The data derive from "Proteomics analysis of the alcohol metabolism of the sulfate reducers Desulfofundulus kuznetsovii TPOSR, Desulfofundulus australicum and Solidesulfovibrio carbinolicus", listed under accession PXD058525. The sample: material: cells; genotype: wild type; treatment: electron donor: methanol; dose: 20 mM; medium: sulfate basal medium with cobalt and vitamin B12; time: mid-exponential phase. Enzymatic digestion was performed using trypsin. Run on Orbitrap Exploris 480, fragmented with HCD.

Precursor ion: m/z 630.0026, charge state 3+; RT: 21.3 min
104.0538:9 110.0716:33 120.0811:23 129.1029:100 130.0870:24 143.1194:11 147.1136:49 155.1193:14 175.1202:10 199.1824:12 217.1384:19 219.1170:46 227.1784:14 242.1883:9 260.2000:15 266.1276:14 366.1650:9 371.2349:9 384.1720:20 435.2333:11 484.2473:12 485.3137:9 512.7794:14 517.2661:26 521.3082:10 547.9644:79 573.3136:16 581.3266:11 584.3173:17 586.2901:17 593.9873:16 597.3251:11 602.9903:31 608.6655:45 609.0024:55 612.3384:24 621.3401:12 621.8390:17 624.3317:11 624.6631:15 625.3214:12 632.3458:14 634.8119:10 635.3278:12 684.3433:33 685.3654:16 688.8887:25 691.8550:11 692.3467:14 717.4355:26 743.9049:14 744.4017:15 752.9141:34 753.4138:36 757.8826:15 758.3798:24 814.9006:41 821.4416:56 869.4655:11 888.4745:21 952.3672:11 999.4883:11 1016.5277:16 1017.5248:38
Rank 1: M(ox)VHQLSSTRDPVFNLK
Estimated probability: 0.99
Modifications: oxidation on M1 | Chemical formula: C82H134N24O25S | Theoretical neutral mass: 1886.9673 Da | Precursor error: +9.9 ppm | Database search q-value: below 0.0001 | Protein: Acyl-CoA dehydrogenase (C3Y92_01775, A0A4P6HGH3) | Location: 235-250 | Observed mass: 1886.986 Da
Peak annotations:
104.0538 9 imm. M
110.0716 33 imm. H
120.0811 23 imm. F
129.1029 100 y1-H2O
130.0870 24 y1-NH3
143.1194 11 unknown
147.1136 49 y1
155.1193 14 unknown
175.1202 10 unknown
199.1824 12 unknown
217.1384 19 unknown
219.1170 46 a2
227.1784 14 unknown
242.1883 9 y2-H2O
260.2000 15 y2
266.1276 14 unknown
366.1650 9 b3-H2O
371.2349 9 unknown
384.1720 20 b3
435.2333 11 unknown
484.2473 12 unknown
485.3137 9 unknown
512.7794 14 unknown
517.2661 26 unknown
521.3082 10 y4
547.9644 79 y14^3
573.3136 16 unknown
581.3266 11 unknown
584.3173 17 unknown
586.2901 17 b10^2
593.9873 16 unknown
597.3251 11 a5
602.9903 31 unknown
608.6655 45 prec-CH4SO^3
609.0024 55 prec-CH4SO^3 M+1
612.3384 24 unknown
621.3401 12 unknown
621.8390 17 unknown
624.3317 11 prec-NH3^3
624.6631 15 prec-NH3^3 M+1
625.3214 12 b5
632.3458 14 y11^2
634.8119 10 b11^2
635.3278 12 unknown
684.3433 33 b12^2
685.3654 16 unknown
688.8887 25 y12^2
691.8550 11 unknown
692.3467 14 unknown
717.4355 26 y6
743.9049 14 y13-H2O^2
744.4017 15 y13-NH3^2
752.9141 34 y13^2
753.4138 36 y13^2 M+1
757.8826 15 b13^2
758.3798 24 b13^2 M+1
814.9006 41 b14^2
821.4416 56 y14^2
869.4655 11 unknown
888.4745 21 unknown
952.3672 11 unknown
999.4883 11 unknown
1016.5277 16 unknown
1017.5248 38 unknown